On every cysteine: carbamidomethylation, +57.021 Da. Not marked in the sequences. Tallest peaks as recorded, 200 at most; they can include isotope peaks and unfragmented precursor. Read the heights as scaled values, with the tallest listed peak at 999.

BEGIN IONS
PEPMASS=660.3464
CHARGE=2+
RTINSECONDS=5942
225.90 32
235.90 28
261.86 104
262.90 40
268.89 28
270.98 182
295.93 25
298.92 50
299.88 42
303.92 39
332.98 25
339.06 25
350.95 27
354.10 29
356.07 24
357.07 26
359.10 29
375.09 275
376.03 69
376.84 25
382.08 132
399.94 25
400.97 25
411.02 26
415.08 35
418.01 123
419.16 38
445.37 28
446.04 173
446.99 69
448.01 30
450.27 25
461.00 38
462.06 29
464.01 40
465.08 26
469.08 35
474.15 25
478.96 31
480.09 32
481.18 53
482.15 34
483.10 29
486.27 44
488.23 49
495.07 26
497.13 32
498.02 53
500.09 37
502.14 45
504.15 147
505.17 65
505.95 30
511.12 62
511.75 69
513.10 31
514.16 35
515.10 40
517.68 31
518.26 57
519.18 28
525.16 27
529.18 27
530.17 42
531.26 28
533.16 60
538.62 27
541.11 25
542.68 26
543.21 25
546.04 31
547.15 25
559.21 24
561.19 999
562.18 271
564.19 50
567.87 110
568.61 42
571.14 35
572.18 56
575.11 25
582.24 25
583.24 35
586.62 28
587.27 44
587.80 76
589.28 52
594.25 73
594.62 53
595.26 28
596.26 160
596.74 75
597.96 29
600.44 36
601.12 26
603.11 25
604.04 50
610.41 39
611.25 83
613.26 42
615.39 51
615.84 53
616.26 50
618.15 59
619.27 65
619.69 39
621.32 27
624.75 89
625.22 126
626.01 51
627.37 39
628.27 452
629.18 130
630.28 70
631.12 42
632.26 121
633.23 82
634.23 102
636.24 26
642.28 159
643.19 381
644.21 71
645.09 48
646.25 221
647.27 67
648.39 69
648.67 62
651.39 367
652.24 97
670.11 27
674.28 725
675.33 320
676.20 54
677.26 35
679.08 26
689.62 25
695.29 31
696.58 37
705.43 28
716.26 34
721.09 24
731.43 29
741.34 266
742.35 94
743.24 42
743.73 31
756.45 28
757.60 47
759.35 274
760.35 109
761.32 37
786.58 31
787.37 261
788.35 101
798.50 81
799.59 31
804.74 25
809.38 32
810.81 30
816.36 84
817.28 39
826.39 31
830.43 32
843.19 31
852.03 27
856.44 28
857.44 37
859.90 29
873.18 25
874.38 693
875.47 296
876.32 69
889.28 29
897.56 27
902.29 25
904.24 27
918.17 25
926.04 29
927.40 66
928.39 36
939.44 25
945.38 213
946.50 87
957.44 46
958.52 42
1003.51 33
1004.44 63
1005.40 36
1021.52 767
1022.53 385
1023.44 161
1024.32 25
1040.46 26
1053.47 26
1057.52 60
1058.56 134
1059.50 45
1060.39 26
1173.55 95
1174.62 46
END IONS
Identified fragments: 375.09 (y3), 504.15 (y4), 561.19 (y5), 674.28 (y6), 787.37 (y7), 874.38 (y8), 1021.52 (y9), 567.87 (y10++), 596.26 (y11++), 625.22 (y12++), 446.04 (b5), 533.16 (b6), 646.25 (b7), 759.35 (b8), 816.36 (b9), 945.38 (b10), 1058.56 (b11), 515.10 (b6-H2O), 628.27 (b7-H2O), 741.34 (b8-H2O), 927.40 (b10-H2O), 1040.46 (b11-H2O), 1173.55 (b12 or y11-H2O), 651.39 (precursor-H2O++), 376.03 (y3 iso1), 446.99 (b5 iso1), 562.18 (y5 iso1), 629.18 (b7-H2O iso1), 647.27 (b7 iso1), 675.33 (y6 iso1), 742.35 (b8-H2O iso1), 760.35 (b8 iso1), 788.35 (y7 iso1), 817.28 (b9 iso1), 875.47 (y8 iso1), 928.39 (b10-H2O iso1), 946.50 (b10 iso1), 1022.53 (y9 iso1), 1059.50 (b11 iso1)
Ranked matches: {"AGGIM(ox)SILGELDK": "confident"}
Mods: oxidation on M5
Monoisotopic mass: 1318.6803 Da
Precursor error: -1.5 ppm
Matched intensity: 55%
Cleavages seen: 11 of 12
Observed mass: 1318.678 Da
Order taken from the database: D12-K13

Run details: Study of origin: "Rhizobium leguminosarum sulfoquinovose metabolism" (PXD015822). The sample was sourced from Rhizobium cf. leguminosarum. Recorded for this sample: material: whole cell lysate; treatment: sulfoquinovose. Protease for the digest: trypsin. The instrument was LTQ Orbitrap Elite, and the fragmentation method was CID. Fragment tolerance: 0.5 m/z.